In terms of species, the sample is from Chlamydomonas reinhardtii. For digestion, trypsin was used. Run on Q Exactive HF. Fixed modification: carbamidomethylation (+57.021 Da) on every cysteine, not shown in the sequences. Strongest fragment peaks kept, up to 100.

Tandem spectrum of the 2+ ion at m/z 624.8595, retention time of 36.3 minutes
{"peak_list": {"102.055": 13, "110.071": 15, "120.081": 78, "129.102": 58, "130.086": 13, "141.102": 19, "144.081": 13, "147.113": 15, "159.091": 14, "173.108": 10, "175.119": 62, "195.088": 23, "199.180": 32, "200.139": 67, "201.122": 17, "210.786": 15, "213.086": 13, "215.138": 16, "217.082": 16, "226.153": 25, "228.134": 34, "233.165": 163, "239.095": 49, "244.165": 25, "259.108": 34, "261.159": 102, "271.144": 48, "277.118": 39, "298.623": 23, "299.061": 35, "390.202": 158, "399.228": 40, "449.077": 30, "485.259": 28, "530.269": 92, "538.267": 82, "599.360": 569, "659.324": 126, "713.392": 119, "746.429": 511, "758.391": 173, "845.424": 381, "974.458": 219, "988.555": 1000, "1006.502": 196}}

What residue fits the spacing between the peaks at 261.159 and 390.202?
The step is 129.043; glutamate (E) has residue mass 129.043 and matches it.

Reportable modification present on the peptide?
None.

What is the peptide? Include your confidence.
FIEIFPAQKR - 0.95

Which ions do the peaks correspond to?
175.119 y1, 599.360 y5, 746.429 y6, 988.555 y8, 261.159 b2, 390.202 b3, 233.165 a2, 102.055 imm. E, 120.081 imm. F

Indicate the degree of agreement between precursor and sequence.
The error is +1.4 ppm relative to the theoretical m/z of 624.8586.

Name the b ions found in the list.
b2 and b3.

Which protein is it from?
RRM domain-containing protein (CHLRE_17g741850v5, A8JE98), residues 93 to 102.

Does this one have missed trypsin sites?
The count is 1, after K9.